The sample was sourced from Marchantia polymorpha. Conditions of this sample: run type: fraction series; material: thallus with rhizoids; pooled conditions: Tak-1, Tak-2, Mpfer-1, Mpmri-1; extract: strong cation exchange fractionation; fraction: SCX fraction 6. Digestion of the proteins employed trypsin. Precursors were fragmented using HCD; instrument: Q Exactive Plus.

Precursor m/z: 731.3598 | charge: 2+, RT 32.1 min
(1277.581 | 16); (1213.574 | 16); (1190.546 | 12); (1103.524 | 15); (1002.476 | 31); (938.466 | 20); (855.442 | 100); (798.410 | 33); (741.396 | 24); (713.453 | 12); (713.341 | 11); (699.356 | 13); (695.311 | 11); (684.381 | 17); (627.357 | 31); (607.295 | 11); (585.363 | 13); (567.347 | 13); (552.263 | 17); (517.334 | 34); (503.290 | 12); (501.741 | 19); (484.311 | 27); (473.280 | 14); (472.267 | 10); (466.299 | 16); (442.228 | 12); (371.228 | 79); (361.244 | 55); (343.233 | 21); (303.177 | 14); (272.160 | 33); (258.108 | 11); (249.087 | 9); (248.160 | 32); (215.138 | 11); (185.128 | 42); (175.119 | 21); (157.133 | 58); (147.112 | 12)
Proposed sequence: AISSTM[Oxidation]GGGGPGGIQR
Confidence in the match: 99%
Theoretical neutral mass: 1460.7042 Da; Precursor error: +0.6 ppm; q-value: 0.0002; Protein match: Conserved oligomeric Golgi complex subunit 5 (AXG93_2145s1930, A0A176VZR9); Species: Marchantia polymorpha; Observed mass: 1460.705 Da; Order not fixed by the main ion series: A1-I2, P11-G12, G13-I14
Fragment ions:
(1277.581 | 16) "y14"; (1213.574 | 16) "n/a"; (1190.546 | 12) "y13"; (1103.524 | 15) "y12"; (1002.476 | 31) "y11"; (938.466 | 20) "n/a"; (855.442 | 100) "y10"; (798.410 | 33) "y9"; (741.396 | 24) "y8"; (713.453 | 12) "n/a"; (713.341 | 11) "n/a"; (699.356 | 13) "precursor-CH4SO²⁺"; (695.311 | 11) "n/a"; (684.381 | 17) "y7"; (627.357 | 31) "y6"; (607.295 | 11) "n/a"; (585.363 | 13) "n/a"; (567.347 | 13) "n/a"; (552.263 | 17) "y12²⁺"; (517.334 | 34) "n/a"; (503.290 | 12) "n/a"; (501.741 | 19) "y11²⁺"; (484.311 | 27) "n/a"; (473.280 | 14) "y4"; (472.267 | 10) "n/a"; (466.299 | 16) "n/a"; (442.228 | 12) "b5-H2O"; (371.228 | 79) "n/a"; (361.244 | 55) "n/a"; (343.233 | 21) "n/a"; (303.177 | 14) "y2"; (272.160 | 33) "b3"; (258.108 | 11) "n/a"; (249.087 | 9) "n/a"; (248.160 | 32) "n/a"; (215.138 | 11) "n/a"; (185.128 | 42) "b2"; (175.119 | 21) "y1"; (157.133 | 58) "a2"; (147.112 | 12) "n/a"